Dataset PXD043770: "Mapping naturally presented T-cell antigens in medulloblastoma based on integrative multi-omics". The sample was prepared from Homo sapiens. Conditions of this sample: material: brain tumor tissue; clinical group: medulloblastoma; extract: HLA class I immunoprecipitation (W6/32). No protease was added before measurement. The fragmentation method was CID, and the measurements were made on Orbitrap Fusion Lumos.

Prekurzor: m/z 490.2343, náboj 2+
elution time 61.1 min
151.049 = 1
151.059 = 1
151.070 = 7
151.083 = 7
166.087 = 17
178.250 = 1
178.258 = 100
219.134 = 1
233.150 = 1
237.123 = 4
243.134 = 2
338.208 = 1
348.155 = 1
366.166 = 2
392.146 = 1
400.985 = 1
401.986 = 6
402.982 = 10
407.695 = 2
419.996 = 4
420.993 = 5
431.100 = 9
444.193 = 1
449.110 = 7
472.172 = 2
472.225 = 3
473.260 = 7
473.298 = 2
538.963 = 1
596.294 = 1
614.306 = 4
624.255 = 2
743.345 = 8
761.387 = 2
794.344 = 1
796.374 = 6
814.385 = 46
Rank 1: EIIEEEAF
Confidence: 0.99
Not ruled out: none
Mods: none
Chemical formula: C44H66N8O17
Precursor error: -0.6 ppm
Share of listed intensity explained: 34%
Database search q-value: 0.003
From protein: Eukaryotic translation initiation factor 4 gamma 2 (EIF4G2, P78344)
Organism: Homo sapiens
Order taken from the database: E1-I2
Peaks accounted for:
166.087	y1
237.123	y2
243.134	b2
338.208	b3-H2O
348.155	y3-H2O
366.166	y3
596.294	b5-H2O
614.306	b5
624.255	y5
743.345	b6
796.374	b7-H2O
814.385	b7